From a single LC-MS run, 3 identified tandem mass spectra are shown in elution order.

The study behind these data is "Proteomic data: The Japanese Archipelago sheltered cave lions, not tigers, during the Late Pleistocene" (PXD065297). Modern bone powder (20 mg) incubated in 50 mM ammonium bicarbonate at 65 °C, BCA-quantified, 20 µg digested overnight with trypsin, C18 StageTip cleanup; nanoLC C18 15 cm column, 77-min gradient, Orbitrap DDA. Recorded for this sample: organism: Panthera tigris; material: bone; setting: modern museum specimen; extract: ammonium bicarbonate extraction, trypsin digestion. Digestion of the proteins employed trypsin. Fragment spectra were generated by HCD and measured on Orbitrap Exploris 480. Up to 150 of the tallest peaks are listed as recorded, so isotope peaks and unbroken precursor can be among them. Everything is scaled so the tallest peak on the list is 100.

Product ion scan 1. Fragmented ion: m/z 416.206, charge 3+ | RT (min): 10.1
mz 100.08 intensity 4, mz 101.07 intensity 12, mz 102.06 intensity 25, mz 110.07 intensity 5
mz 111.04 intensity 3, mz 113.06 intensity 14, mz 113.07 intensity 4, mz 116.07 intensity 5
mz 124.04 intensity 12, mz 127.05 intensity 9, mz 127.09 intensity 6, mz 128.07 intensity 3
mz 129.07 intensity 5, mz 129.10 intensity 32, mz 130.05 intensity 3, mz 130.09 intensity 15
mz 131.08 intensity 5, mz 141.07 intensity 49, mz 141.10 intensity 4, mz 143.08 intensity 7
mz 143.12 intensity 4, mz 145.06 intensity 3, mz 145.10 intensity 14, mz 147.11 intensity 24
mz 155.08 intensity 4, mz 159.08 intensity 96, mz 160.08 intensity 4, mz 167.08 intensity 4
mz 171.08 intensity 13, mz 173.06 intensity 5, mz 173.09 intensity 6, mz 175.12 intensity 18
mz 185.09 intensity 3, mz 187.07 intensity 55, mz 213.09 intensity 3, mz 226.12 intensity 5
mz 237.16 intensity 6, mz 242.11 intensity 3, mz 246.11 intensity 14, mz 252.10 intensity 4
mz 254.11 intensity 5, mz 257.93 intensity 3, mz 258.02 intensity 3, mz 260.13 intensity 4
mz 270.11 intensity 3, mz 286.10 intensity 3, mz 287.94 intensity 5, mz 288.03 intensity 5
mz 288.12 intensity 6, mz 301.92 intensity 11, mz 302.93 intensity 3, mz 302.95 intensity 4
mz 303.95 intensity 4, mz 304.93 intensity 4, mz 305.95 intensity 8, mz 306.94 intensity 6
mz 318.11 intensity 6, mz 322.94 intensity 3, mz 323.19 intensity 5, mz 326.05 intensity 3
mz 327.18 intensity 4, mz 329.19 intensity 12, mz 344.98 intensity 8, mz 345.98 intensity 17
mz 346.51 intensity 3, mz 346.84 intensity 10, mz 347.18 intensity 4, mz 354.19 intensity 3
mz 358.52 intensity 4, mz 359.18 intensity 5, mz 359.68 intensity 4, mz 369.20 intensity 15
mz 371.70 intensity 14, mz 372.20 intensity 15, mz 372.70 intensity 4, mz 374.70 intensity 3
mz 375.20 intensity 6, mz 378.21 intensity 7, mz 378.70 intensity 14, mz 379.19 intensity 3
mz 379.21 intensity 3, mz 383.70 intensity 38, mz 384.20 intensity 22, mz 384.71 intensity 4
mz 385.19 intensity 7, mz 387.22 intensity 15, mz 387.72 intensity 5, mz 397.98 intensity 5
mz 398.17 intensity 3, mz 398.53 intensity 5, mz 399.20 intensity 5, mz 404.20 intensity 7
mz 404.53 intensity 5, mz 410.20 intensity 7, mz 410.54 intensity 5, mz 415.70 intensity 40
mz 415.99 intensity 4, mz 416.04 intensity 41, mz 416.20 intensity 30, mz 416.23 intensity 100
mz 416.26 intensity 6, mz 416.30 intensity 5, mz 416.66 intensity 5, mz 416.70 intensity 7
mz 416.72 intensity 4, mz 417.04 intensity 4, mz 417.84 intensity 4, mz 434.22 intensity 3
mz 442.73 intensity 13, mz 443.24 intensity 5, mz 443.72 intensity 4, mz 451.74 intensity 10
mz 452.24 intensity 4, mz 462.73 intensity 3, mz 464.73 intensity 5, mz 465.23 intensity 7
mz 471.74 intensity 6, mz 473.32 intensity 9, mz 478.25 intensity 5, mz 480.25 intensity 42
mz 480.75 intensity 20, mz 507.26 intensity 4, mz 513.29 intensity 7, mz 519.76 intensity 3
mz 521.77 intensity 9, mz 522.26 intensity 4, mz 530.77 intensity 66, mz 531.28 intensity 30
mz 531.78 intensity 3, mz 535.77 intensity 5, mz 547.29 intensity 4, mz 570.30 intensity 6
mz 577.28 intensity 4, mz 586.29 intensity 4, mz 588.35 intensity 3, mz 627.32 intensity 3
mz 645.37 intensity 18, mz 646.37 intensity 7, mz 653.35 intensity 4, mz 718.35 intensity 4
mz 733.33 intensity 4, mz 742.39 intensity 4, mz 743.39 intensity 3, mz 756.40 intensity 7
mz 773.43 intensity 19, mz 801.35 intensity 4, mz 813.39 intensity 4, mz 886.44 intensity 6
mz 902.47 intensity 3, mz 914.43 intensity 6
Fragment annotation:
147.11  y1
473.32  y4
237.16  y4^2
588.35  y5
645.37  y6
323.19  y6^2
773.43  y7
387.22  y7^2
902.47  y8
451.74  y8^2
480.25  y9^2
530.77  y10^2
354.19  y10^3
187.07  b2
288.12  b3
129.10  y1-18
130.09  y1-17
756.40  y7-17
378.21  y7-18^2
378.70  y7-17^2
442.73  y8-18^2
471.74  y9-17^2
521.77  y10-18^2
522.26  y10-17^2
586.29  y11-18^2
270.11  b3-18
159.08  a2
260.13  a3
410.20  precursor-18^3
145.06  internal GD-28
173.06  internal GD
101.07  Q immonium
102.06  E immonium
160.08  a2 M+1
379.21  y7-17^2 M+1
387.72  y7^2 M+1
410.54  precursor-18^3 M+1
443.24  y8-18^2 M+1
452.24  y8^2 M+1
480.75  y9^2 M+1
531.28  y10^2 M+1
531.78  y10^2 M+2
646.37  y6 M+1
Match: GETGEQGDRGIK (confidence 0.99)
PTMs: none; Bond coverage: 8 of 11

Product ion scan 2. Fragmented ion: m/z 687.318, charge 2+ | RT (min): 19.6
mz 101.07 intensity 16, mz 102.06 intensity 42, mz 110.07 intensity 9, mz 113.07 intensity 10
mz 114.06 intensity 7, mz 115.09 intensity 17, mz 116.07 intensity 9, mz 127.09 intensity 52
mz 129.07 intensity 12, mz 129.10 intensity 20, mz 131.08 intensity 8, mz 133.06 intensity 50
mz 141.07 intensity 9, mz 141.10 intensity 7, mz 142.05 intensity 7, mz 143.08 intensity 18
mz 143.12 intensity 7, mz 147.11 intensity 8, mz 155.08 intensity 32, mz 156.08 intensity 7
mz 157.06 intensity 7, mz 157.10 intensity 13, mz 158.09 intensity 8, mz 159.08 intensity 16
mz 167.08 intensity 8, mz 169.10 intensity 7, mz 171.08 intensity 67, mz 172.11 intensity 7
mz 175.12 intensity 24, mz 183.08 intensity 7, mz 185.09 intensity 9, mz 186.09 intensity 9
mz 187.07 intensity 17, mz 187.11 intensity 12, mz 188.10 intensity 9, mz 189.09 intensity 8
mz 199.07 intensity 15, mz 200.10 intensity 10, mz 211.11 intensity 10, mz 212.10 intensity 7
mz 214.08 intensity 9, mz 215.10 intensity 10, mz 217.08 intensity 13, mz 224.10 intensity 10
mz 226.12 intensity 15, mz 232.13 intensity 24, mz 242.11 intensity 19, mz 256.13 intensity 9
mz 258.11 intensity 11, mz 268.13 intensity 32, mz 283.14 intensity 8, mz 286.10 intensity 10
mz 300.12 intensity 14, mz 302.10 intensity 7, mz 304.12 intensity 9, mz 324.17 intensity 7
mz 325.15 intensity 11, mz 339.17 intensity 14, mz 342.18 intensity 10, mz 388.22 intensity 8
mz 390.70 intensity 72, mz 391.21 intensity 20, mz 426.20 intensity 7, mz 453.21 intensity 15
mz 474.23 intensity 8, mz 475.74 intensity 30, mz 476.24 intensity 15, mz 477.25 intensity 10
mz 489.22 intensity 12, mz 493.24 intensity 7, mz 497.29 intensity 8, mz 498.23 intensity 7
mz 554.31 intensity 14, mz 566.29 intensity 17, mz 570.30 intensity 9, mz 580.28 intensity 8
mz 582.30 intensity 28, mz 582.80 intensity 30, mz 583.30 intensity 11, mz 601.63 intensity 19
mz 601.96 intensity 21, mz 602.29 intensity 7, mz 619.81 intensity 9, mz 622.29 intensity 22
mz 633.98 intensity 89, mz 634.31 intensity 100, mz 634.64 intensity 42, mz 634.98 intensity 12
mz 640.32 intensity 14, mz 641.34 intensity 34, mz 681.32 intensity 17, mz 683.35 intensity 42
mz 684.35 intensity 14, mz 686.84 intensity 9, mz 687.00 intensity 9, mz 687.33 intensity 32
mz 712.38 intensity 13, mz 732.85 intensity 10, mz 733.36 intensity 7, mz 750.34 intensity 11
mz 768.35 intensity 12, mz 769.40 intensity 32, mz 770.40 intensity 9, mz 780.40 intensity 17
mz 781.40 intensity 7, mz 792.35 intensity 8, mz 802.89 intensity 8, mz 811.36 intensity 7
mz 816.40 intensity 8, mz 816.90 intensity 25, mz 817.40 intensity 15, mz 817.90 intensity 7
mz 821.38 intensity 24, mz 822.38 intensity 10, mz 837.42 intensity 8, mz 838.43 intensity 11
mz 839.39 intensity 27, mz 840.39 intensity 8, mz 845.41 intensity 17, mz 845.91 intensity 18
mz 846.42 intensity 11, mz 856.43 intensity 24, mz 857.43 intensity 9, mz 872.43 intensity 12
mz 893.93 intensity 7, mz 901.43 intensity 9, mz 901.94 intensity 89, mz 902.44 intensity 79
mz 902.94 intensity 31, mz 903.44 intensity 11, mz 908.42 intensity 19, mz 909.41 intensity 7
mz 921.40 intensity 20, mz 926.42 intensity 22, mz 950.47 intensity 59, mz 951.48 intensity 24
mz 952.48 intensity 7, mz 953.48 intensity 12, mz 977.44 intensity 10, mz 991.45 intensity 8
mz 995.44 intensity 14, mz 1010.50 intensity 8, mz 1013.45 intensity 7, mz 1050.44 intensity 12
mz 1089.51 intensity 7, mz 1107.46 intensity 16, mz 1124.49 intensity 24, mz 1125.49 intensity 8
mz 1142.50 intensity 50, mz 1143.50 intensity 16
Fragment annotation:
133.06  y1
232.13  y2
187.11  b2
324.17  b3
453.21  b4
566.29  b5
681.32  b6
768.35  b7
839.39  b8
926.42  b9
1013.45  b10
1142.50  b11
215.10  y2-17
169.10  b2-18
750.34  b7-18
821.38  b8-18
908.42  b9-18
995.44  b10-18
498.23  b10-18^2
1124.49  b11-18
102.06  E immonium
110.07  H immonium
822.38  b8-18 M+1
840.39  b8 M+1
909.41  b9-18 M+1
1125.49  b11-18 M+1
1143.50  b11 M+1
Match: VSHELDSASSEVN (confidence 0.99)
PTMs: none; Bond coverage: 11 of 12

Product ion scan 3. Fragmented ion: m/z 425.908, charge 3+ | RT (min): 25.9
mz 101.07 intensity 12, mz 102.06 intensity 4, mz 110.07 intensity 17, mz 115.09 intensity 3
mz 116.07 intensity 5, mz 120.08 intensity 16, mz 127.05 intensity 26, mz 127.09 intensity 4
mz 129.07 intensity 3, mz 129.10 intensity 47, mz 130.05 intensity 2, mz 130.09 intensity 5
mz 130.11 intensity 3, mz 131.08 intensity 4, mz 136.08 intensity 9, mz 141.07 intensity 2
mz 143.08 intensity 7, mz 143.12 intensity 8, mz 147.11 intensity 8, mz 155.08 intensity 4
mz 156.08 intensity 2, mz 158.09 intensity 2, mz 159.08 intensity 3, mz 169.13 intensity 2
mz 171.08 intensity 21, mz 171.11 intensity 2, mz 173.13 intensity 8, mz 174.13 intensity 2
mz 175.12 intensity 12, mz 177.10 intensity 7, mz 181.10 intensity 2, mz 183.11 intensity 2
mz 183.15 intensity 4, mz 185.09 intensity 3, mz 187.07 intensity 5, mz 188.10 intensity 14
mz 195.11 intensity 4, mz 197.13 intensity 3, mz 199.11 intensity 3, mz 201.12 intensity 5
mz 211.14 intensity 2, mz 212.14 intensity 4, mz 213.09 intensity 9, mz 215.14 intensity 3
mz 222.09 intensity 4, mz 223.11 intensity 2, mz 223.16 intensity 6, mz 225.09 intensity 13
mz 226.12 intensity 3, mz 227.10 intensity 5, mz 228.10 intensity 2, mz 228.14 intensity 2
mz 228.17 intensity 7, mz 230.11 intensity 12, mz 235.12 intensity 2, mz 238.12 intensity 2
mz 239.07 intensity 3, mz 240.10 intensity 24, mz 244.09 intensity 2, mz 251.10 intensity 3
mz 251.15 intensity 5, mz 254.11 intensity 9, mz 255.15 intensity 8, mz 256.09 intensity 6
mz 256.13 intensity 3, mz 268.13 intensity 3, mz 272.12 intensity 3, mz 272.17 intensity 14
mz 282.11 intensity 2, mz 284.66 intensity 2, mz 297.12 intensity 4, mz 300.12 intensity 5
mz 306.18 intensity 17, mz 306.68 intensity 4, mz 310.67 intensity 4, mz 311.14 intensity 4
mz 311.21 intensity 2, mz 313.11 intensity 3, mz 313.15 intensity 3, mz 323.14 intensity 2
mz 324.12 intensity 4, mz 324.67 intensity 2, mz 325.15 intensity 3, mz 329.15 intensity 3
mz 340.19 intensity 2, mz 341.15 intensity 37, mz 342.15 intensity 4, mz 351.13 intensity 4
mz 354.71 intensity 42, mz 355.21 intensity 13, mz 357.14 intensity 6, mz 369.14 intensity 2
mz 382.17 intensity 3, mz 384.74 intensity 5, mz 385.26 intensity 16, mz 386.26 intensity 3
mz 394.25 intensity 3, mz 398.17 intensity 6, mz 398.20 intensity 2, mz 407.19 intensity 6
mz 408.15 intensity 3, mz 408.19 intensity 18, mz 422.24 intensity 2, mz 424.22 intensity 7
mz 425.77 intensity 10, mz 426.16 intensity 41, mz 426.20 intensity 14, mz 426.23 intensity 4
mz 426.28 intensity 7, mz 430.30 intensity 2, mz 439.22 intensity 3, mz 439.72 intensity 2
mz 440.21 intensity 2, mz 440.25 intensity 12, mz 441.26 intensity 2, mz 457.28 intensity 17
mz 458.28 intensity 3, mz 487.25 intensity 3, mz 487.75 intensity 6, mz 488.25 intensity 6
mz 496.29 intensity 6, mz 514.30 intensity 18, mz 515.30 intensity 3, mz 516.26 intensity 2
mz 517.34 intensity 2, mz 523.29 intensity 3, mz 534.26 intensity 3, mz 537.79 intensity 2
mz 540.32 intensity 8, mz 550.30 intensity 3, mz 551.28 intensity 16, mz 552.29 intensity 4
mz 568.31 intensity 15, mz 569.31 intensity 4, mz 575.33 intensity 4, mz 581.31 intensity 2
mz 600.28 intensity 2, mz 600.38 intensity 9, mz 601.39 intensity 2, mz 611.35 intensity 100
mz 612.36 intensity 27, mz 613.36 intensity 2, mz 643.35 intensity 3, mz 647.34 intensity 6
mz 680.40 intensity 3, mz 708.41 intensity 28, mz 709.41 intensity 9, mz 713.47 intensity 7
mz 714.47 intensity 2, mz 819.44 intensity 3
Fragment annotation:
175.12  y1
272.17  y2
385.26  y3
514.30  y4
611.35  y5
306.18  y5^2
708.41  y6
354.71  y6^2
228.17  b2
440.25  b4
568.31  b5
284.66  b5^2
158.09  y1-17
255.15  y2-17
496.29  y4-18
819.44  y7-17
516.26  y9-17^2
211.14  b2-17
422.24  b4-18
550.30  b5-18
551.28  b5-17
324.67  b6-17^2
540.32  a5
340.19  internal PEL
341.15  internal PDQ
440.21  internal VPDQ
101.07  Q immonium
102.06  E immonium
306.68  y5^2 M+1
342.15  internal PDQ M+1
355.21  y6^2 M+1
386.26  y3 M+1
441.26  b4 M+1
515.30  y4 M+1
552.29  b5-17 M+1
569.31  b5 M+1
612.36  y5 M+1
613.36  y5 M+2
709.41  y6 M+1
Match: KVPDQPPELPR (confidence 0.99)
PTMs: none; Bond coverage: 8 of 10